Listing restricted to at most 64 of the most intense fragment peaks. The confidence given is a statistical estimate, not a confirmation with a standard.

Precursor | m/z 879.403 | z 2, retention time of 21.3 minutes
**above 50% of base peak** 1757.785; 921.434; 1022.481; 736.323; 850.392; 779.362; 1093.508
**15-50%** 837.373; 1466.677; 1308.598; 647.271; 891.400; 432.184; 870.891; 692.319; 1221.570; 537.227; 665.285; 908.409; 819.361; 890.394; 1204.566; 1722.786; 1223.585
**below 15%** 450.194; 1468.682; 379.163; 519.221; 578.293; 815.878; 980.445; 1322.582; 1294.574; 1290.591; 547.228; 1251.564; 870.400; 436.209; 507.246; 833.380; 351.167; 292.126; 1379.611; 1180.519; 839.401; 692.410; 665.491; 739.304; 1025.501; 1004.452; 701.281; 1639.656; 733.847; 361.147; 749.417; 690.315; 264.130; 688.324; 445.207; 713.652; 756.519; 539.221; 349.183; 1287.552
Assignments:
y3	349.18
y4	436.21
y5	507.25
y6	578.29
y7	692.32
y8	779.36
y9	850.39
y10	921.43
y11	1022.48
y12	1093.51
y13	1221.57
y14	1308.60
y16	1466.68
y16++	733.85
b2	292.13
b3	379.16
b4	450.19
b5	537.23
b6	665.29
b7	736.32
b8	837.37
b9	908.41
b12	1180.52
b13	1251.56
b14	1322.58
y9-NH3	833.38
y13-NH3	1204.57
y14-H2O	1290.59
b3-H2O	361.15
b4-H2O	432.18
b5-H2O	519.22
b6-H2O	647.27
b8-H2O	819.36
b9-H2O	890.39
b9-NH3	891.40
a2	264.13
a3	351.17
p-H2O++	870.40
p-NH3++	870.89
p	1757.79
Candidates, best first:
1. (+57.02)-AYSASQATAASNAASSSR | 0.70
2. something else | 0.30

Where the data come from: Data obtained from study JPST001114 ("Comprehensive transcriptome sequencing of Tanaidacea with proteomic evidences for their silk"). The sample derives from Zeuxo ezoensis. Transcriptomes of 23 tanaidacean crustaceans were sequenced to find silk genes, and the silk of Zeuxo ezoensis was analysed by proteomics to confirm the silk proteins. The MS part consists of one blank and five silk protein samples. The digesting enzyme was trypsin. Measurements were performed with timsTOF Pro as the instrument.